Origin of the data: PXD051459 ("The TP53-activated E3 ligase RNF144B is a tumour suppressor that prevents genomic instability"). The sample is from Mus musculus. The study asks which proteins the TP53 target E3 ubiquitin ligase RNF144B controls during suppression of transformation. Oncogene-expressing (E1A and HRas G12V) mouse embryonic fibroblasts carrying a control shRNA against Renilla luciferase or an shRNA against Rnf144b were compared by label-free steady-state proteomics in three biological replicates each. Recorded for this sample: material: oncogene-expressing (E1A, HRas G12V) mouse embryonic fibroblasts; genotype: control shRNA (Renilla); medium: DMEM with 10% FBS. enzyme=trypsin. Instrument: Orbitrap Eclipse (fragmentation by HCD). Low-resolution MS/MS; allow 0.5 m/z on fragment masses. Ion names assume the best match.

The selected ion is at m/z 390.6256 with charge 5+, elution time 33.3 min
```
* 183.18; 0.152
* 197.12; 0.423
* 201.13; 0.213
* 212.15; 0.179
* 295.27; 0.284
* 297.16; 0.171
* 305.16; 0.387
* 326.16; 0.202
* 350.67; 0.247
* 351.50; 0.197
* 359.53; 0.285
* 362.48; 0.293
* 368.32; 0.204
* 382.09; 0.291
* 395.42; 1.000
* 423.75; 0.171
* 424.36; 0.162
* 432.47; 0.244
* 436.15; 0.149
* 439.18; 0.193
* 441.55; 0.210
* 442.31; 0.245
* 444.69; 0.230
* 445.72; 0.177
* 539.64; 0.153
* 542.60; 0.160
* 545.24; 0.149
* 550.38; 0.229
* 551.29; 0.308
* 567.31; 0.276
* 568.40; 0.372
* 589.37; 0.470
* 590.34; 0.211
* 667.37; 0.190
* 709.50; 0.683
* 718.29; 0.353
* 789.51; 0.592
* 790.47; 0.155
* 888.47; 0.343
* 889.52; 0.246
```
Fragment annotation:
y5++ 295.27
y3 305.16
y10+++ 362.48
a4 368.32
y7++ 395.42
y4 442.31
y15+++ 551.29
b16+++ 568.40
y5 589.37
y5 M+1 590.34
a7 709.50
y6 718.29
y7 789.51
y7 M+1 790.47
y8 888.47
y8 M+1 889.52
ID: GLKPNNLKPVVAEFHGTK (confident)
PTMs: none | Molecular formula: C89H145N25O24 | Precursor error: +1.1 ppm | Share of listed intensity explained: 55% | Backbone bonds with an ion: 9 of 17 | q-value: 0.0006 | Protein match: Serotransferrin (TF, Q29443) | Observed mass: 1948.092 Da | Specificity: one end was not made by the enzyme | Order taken from the database: G1-K3, P4-K8, P9-V10, T17-K18